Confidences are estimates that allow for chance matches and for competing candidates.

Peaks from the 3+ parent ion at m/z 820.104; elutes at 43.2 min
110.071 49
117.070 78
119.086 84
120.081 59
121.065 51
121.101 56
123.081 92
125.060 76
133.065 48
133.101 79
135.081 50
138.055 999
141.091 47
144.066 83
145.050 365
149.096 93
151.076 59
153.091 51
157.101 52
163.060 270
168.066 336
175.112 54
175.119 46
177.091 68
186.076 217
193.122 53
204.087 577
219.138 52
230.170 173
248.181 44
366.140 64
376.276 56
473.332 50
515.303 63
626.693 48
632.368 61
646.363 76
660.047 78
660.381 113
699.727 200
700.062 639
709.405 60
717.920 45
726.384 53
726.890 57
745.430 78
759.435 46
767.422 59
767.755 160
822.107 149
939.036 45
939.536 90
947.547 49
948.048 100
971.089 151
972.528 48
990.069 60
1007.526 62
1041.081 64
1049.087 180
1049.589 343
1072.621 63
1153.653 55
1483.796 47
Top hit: (+229.16)-ESSLVFDSQSSSISNK(+229.16)ER
P(correct): 60%
Assigned peaks:
- 175.119: y1
- 726.384: y11^2
- 646.363: b4
- 745.430: b5
- 1007.526: b7
- 120.081: imm(F)
- 230.170: whole tag
- 726.890: y11^2 isotope

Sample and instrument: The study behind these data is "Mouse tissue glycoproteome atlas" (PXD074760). In terms of species, the sample is from Mus musculus. RIPA lysis, acetone precipitation, reduction/alkylation, trypsin digestion, TMT11plex labelling per tissue (5 male, 5 female, pooled reference), ZIC-HILIC glycopeptide enrichment; nanoLC on Aurora column, Orbitrap Exploris 240, positive DDA, stepped HCD for glycopeptides. Experimental condition: strain: C57BL/6N; material: small intestine; extract: glycopeptide enriched (ZIC-HILIC); sex: 5 male and 5 female mice plus pooled reference in one TMT set. Protease used: trypsin. The instrument was Orbitrap Exploris 240, and the fragmentation method was HCD.